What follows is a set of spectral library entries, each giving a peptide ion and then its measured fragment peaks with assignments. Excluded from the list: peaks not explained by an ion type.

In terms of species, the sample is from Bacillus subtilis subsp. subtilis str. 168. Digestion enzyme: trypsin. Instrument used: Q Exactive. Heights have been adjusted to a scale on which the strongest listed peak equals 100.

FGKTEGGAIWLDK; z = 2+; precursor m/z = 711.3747
102.056;3 <immonium E>,120.081;15 <immonium F>,129.102;100 <y(1)-18>,130.087;8 <y(1)-17>,147.113;18 <y(1)>
159.092;14 <immonium W>,244.130;3 <y(2)-18>,262.140;22 <y(2)>,333.192;6 <b(3)>,375.222;14 <y(3)>
434.238;6 <b(4)>,561.301;14 <y(4)>,563.281;3 <b(5)>,859.459;9 <y(8)>,861.437;5 <b(9)>
988.505;13 <y(9)>,1089.550;19 <y(10)>
Certainty: high, 99%

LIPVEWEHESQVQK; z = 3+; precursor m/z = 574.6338
101.071;40 <immonium Q>,110.072;100 <immonium H>,129.102;34 <y(1)-18>,130.086;20 <y(1)-17>,147.113;24 <y(1)>
199.181;100 <a(2)>,227.176;16 <b(2)>,258.143;22 <y(2)-17>,275.171;8 <y(2)>,326.171;18 <int(PVE)>
354.139;8 <int(HES)>,374.243;5 <y(3)>,428.222;6 <y(7)^2>,589.334;9 <y(5)>,718.374;9 <y(6)>
855.439;9 <y(7)>,984.469;6 <y(8)>,1170.549;6 <y(9)>
Certainty: high, 99%

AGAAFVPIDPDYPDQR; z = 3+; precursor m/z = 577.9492
101.071;1 <a(2)>,120.081;100 <immonium F>,129.066;2 <b(2)>,136.076;14 <immonium Y>,175.119;1 <y(1)>
183.149;4 <int(PI-28)>,200.103;2 <b(3)>,211.145;1 <int(PI)>,213.087;2 <int(DP)>,303.178;6 <y(2)>
326.170;5 <int(PID)>,418.207;2 <b(5)>,515.257;4 <y(4)>,678.321;2 <y(5)>,890.404;2 <y(7)>
Certainty: high, 99%

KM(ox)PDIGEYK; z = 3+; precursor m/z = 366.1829
102.056;5 <immonium E>,129.102;90 <y(1)-18>,130.087;44 <y(1)-17>,130.107;4 <y(1)-18 isotope>,136.076;71 <immonium Y>
147.113;85 <y(1)>,159.077;15 <int(GE-28)>,187.071;19 <int(GE)>,212.139;34 <b(2)-64>,213.088;12 <int(PD)>
245.096;6 <int(M(ox)P)>,259.110;5 <b(2)-17>,276.137;39 <b(2)>,292.165;7 <y(2)-18>,310.176;100 <y(2)>
360.122;13 <int(M(ox)PD)>,421.206;20 <y(3)-18>,424.219;19 <b(4)-64>,488.218;91 <b(4)>,496.240;87 <y(4)>
Certainty: high, 99%